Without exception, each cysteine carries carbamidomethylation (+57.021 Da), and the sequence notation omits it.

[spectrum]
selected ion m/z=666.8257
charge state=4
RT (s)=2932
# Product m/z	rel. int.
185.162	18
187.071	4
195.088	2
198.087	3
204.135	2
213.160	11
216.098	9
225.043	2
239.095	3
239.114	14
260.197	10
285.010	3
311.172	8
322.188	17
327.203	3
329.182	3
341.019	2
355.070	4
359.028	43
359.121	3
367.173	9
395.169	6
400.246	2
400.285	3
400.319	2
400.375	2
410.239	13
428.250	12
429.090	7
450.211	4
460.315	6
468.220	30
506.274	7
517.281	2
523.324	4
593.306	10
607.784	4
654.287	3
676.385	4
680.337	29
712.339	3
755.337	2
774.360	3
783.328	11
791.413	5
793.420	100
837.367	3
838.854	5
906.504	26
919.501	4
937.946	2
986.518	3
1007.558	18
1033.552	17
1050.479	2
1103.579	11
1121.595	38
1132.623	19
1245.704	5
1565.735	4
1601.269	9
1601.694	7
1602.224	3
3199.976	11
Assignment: THQTPFGEDNEYIVNKDTDSILK [very strong, 99%]
Modified residues: none | Molecular formula: C116H178N30O42 | Bond coverage: 12 of 22 | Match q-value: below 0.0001 | Protein: Gamma-glutamyltransferase-like protein 3 (T03 family) (A0A3Q0KIW6) | Position in protein: 22-44 | Protein's organism: Schistosoma mansoni | Order taken from the database: T1-H2, P5-F6, G7-Y12, T18-D19, S20-I21, L22-K23
Annotation: 260.197 (y2), 460.315 (y4), 676.385 (y6), 791.413 (y7), 919.501 (y8), 1033.552 (y9), 517.281 (y9(2+)), 1132.623 (y10), 1245.704 (y11), 239.114 (b2), 367.173 (b3), 468.220 (b4), 712.339 (b6), 450.211 (b4-18), 359.121 (int(EDN))
Further peaks fit a co-eluting peptide: VINTILSSPYAR, charge 2, m/z 667.38; its peaks: 213.160 (b2), 327.203 (b3), 428.250 (b4), 506.274 (y4), 593.306 (y5), 680.337 (y6), 793.420 (y7), 906.504 (y8), 1007.558 (y9), 1121.595 (y10)

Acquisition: The specimen is from Schistosoma mansoni. Experimental condition: material: esophageal fragment; time: adult, 45 days after mouse infection. Enzyme: trypsin.